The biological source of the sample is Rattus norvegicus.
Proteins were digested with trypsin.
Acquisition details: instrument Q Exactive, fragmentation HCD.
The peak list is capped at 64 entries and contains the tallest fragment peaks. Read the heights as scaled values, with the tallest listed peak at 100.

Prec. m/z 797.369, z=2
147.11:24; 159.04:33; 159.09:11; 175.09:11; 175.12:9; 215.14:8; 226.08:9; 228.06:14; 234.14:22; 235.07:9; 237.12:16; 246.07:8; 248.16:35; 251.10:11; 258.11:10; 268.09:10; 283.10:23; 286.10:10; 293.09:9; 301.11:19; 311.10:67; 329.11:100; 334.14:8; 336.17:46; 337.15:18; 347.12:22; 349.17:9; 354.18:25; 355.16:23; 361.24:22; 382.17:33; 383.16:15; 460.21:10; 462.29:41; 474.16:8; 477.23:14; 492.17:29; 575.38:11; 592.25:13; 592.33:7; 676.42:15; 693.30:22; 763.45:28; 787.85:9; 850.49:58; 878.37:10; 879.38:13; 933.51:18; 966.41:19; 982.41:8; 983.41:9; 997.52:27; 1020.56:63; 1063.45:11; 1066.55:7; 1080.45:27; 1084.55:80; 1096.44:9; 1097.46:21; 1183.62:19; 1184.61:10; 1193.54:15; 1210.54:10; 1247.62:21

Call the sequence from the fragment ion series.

Precursor at m/z 797.369 and 2+, hence neutral mass 1592.723 Da.

y series (read from the C-terminus; start 19.018, water plus a proton):
y1 147.11: +128.09 = K
y2 248.16: +101.05 = T
y3 361.24: +113.08 = L/I
y4 462.29: +101.05 = T
y5 575.38: +113.09 = L/I
y6 676.42: +101.04 = T
y7 763.45: +87.03 = S
y8 850.49: +87.04 = S
y9 997.52: +147.03 = M(+15.99)
y10 1084.55: +87.03 = S
y11 1247.62: +163.07 = Y
Mass difference, last y ion to MH+: 346.11 = a gap (residues unknown)

b ions in order from the N-terminus, measured from a proton (1.007):
b1 159.04: +158.03 = D with the terminal +43.01
b2 246.07: +87.03 = S
b3 347.12: +101.05 = T

The spectrum matches [Carbamyl]-DSTYSM[Oxidation]SSTLTLTK, whose calculated mass is 1592.724 Da. The steps do not tell L from I, so the letters chosen there are not shown by the ladders.

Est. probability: 90%
Assignments:
147.11	y1+
248.16	y2+
361.24	y3+
462.29	y4+
575.38	y5+
676.42	y6+
763.45	y7+
850.49	y8+
997.52	y9+
1084.55	y10+
1247.62	y11+
159.04	b1+
246.07	b2+
347.12	b3+
1020.56	y10-CH4SO+
1066.55	y10-H2O+
1183.62	y11-CH4SO+
228.06	b2-H2O+
329.11	b3-H2O+
492.17	b4-H2O+
215.14	TL internal
235.07	SM[Oxidation] internal
251.10	YS internal